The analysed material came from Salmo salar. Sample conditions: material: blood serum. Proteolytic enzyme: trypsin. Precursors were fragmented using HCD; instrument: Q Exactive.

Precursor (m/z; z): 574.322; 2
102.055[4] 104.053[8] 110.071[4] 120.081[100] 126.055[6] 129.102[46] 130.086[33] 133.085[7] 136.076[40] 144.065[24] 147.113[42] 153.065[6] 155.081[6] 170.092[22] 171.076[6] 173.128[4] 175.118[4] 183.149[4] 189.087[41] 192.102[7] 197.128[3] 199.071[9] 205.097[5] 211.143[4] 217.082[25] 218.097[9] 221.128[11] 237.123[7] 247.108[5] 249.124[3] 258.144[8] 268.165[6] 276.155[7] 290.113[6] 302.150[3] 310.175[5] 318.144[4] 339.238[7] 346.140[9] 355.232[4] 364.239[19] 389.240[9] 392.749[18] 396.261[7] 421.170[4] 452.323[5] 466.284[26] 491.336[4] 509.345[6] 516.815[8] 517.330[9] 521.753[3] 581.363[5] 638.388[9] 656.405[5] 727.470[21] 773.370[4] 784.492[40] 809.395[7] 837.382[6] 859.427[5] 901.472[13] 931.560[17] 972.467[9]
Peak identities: [(102.06, "imm(E)"), (120.08, "imm(F)"), (129.10, "y1-H2O"), (130.09, "y1-NH3"), (147.11, "y1"), (155.08, "internal GP"), (183.15, "internal PL-CO"), (189.09, "a2"), (199.07, "b2-H2O"), (205.10, "internal FG"), (211.14, "internal PL"), (217.08, "b2"), (221.13, "internal TF-CO"), (249.12, "internal TF"), (258.14, "y2-H2O"), (268.17, "internal GPL"), (276.16, "y2"), (302.15, "internal FGP"), (339.24, "internal PLK"), (346.14, "b3-H2O"), (355.23, "y6-H2O++"), (364.24, "y6++"), (389.24, "y3"), (392.75, "y7++"), (396.26, "internal GPLK"), (421.17, "b4"), (452.32, "internal PLKL"), (466.28, "y8++"), (517.33, "y4"), (581.36, "internal PLKLE"), (727.47, "y6"), (784.49, "y7"), (931.56, "y8")]
Best match: DTFGPLKLEK
How sure: 99%
Modifications: none
Elemental formula: C53H86N12O16
Calculated mass: 1146.6285 Da
Intensity explained: 68%
Backbone bonds with an ion: 7 of 9
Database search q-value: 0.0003
Source protein: Complement C4 (LOC106573398, A0ABM3EVL7)
Protein positions: 1581-1590
Species: Salmo salar
Order not fixed by the main ion series: D1-T2, P5-L6